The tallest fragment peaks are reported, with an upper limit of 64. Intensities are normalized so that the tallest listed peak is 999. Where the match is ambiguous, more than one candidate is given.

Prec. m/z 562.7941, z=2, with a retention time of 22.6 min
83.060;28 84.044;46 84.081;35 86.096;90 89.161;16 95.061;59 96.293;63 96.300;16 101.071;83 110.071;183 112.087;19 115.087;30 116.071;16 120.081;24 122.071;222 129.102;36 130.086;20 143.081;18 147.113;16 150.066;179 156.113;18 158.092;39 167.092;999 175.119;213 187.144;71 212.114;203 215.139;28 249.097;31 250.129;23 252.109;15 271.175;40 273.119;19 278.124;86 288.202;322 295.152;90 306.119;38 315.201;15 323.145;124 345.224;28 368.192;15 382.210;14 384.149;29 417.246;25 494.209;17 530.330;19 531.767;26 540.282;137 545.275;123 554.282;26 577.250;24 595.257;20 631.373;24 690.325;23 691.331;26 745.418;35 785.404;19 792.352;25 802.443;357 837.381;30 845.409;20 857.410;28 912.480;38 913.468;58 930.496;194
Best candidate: H(cam)QGNTIEIR (45%); alternatively (cam)-HQGNTIEIR (45%)
Protein's organism: Escherichia coli | Observed mass: 1123.574 Da
Annotated peaks, taking the likeliest candidate:
  84.044 Imm-E-H2O
  86.096 Imm-L/I
  101.071 Imm-Q
  110.071 Imm-H
  112.087 Imm-R-NH3
  158.092 y1-NH3
  167.092 a1
  175.119 y1
  187.144 internal-TI-CO
  215.139 internal-TI
  271.175 y2-NH3
  273.119 internal-GNT
  288.202 y2
  295.152 a2
  306.119 b2-NH3
  323.145 b2
  417.246 y3
  494.209 b4
  530.330 y4
  554.282 p-NH3(2+)
  577.250 b5-H2O
  595.257 b5
  631.373 y5
  690.325 b6-H2O
  745.418 y6
  785.404 y7-NH3
  802.443 y7
  837.381 b7
  912.480 y8-H2O
  913.468 y8-NH3
  930.496 y8

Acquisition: Sample from Escherichia coli. The protease used was trypsin. Instrument: Q Exactive; fragmentation: HCD.